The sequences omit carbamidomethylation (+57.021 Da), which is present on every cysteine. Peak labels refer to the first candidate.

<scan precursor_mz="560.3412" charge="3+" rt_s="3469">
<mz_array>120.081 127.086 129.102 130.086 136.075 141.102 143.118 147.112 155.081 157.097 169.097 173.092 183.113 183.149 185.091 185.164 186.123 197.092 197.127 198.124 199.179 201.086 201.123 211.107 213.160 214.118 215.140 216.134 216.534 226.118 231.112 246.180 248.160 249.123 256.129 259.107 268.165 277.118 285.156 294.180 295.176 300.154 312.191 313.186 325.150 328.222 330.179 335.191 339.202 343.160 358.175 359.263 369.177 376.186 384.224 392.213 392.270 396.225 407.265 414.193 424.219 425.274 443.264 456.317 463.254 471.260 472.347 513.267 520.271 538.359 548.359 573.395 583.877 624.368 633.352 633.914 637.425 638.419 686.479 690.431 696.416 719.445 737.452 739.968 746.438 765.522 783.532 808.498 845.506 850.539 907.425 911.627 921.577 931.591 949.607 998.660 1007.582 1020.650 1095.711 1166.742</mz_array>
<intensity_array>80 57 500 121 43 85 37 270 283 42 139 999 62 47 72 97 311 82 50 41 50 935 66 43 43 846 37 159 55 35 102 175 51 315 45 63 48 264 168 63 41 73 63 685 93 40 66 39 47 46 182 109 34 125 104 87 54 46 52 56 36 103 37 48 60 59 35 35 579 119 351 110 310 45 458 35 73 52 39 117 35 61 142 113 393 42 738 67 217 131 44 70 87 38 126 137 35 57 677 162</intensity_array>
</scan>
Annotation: 147.112 [y_1 +K], 246.180 [y_2 +V], 359.263 [y_3 +L], 472.347 [y_4 +I], 573.395 [y_5 +T], 686.479 [y_6 +I], 783.532 [y_7 +P], 392.270 [y_7++], 911.627 [y_8 +K], 456.317 [y_8++], 998.660 [y_9 +S], 1095.711 [y_10 +P], 548.359 [y_10++], 1166.742 [y_11 +A], 583.877 [y_11++], 690.431 [y_13++ +NV], 739.968 [y_14++ +V], 201.086 [b_2 +AE], 300.154 [b_3 +V], 414.193 [b_4 +N], 513.267 [b_5 +V], 129.102 [y_1-H2O], 130.086 [y_1-NH3], 765.522 [y_7-H2O], 173.092 [a_2], 256.129 [int(APS)], 268.165 [int(VAP)], 285.156 [int(NVA)], 294.180 [int(PIT-H2O)], 312.191 [int(PIT)], 313.186 [int(VNV)], 325.150 [int(EVN-H2O)], 328.222 [int(ITI)], 343.160 [int(EVN)], 384.224 [int(VNVA)], 425.274 [int(PITI)], 538.359 [int(PITIL)], 624.368 [int(PSKPIT)], 637.425 [int(PITILV)]
Candidate peptides:
  AEVNVAPSKPITILVK [0.99]
PTMs: none; Molecular formula: C77H135N19O22; Calculated monoisotopic mass: 1678.0029 Da; Precursor error: -0.7 ppm; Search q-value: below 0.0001; Protein match: Valine--tRNA ligase (valS, Q8DSL1); Location: 742-757; Species: Streptococcus mutans; Observed mass: 1678.002 Da; Residues whose order the peaks leave open: A1-E2
Apparently also in the isolation window: EFVLIGAGSTK, 2+, precursor 561.31. Ions: 248.160 [y_2], 277.118 [b_2], 335.191 [y_3], 376.186 [b_3], 392.213 [y_4], 520.271 [y_6], 633.352 [y_7], 746.438 [y_8], 845.506 [y_9]

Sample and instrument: Material from Streptococcus mutans serotype C was analysed. Sample conditions: material: cytoplasmic membrane; medium: Terleckyj defined medium; genotype: srtA deletion. Enzymatic digestion was performed using trypsin. Note that the instrument was Q Exactive HF.